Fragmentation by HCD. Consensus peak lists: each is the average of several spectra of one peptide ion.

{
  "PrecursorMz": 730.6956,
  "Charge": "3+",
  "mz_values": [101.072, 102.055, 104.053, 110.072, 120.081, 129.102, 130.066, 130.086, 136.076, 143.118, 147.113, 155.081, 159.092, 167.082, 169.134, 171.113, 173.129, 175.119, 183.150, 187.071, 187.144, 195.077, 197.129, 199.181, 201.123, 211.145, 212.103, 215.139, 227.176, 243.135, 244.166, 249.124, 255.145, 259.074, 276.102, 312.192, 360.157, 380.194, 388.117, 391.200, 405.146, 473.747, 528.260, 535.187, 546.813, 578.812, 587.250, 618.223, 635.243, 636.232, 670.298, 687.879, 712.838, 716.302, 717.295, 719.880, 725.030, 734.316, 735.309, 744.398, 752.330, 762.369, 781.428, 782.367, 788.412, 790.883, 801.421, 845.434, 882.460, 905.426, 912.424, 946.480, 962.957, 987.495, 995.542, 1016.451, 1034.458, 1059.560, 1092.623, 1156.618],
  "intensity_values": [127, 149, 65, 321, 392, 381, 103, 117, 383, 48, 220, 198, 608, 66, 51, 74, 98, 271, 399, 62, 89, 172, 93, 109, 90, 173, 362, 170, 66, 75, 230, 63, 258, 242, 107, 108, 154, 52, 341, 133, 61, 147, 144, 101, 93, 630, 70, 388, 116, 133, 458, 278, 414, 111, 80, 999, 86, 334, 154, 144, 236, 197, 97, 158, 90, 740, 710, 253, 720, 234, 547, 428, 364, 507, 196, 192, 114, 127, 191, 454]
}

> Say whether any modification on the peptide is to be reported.
Yes. Modification entry: oxidation on M2 and oxidation on M18.

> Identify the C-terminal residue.
The residue is lysine (K).

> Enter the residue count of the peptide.
Residues: 20.

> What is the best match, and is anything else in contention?
QM(ox)EFTVPGGAPITGFLHM(ox)PK
P(correct): 99%

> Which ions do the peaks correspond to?
y1 = 147.113, y2 = 244.166, y3 = 391.200, y4 = 528.260, y6 = 788.412, y7 = 845.434, y8 = 946.480, y8(2+) = 473.747, y9 = 1059.560, y10 = 1156.618, y10(2+) = 578.812, y14(2+) = 719.880, b2 = 276.102, b3 = 405.146, b6 = 752.330, b10 = 1034.458, y1-18 = 129.102, y1-17 = 130.086, y7-64 = 781.428, y10-64 = 1092.623, y10-64(2+) = 546.813, y14-64(2+) = 687.879, b2-64 = 212.103, b2-17 = 259.074, b3-17 = 388.117, b4-17 = 535.187, b5-18 = 635.243, b5-17 = 636.232, b6-18 = 734.316, b6-17 = 735.309, b10-18 = 1016.451, a1 = 101.072, int PIT = 312.192, int PGGAP = 380.194, imm E = 102.055, imm M = 104.053, imm H = 110.072, imm F = 120.081